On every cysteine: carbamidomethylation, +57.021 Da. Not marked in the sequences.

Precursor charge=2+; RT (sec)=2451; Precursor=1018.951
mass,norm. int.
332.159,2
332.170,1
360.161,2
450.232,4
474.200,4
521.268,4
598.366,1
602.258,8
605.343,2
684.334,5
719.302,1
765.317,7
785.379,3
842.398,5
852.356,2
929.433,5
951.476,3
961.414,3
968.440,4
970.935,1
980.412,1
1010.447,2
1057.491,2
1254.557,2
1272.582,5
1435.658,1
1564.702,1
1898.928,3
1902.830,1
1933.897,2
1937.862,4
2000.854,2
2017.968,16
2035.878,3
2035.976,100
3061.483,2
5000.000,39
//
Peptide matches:
1. [+42.0106]-GPYNQYSQQSGTYASSTR: secure, 99%
Modified residues: acetylation on the N-terminus
Elemental formula: C86H125N25O33
Share of listed intensity explained: 27%
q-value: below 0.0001
Observed mass: 2035.887 Da
Stretches of unproven order: P2-Y3, S15-R18
Ions assigned: 332.159 a3; 360.161 b3; 450.232 y4; 474.200 b4; 521.268 y5; 602.258 b5; 684.334 y6; 765.317 b6; 785.379 y7; 842.398 y8; 852.356 b7; 929.433 y9; 980.412 b8; 1010.447 parent-17^2+; 1057.491 y10; 1254.557 y12-18; 1272.582 y12; 1435.658 y13; 1937.862 y17

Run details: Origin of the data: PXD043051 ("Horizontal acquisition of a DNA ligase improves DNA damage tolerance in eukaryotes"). The sample was prepared from Adineta vaga. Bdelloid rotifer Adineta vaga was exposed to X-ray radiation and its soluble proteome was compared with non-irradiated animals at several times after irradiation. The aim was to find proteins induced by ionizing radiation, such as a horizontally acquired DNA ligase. Sample details: material: whole animal soluble protein extract. Proteolysis: trypsin. Which instrument? timsTOF Pro.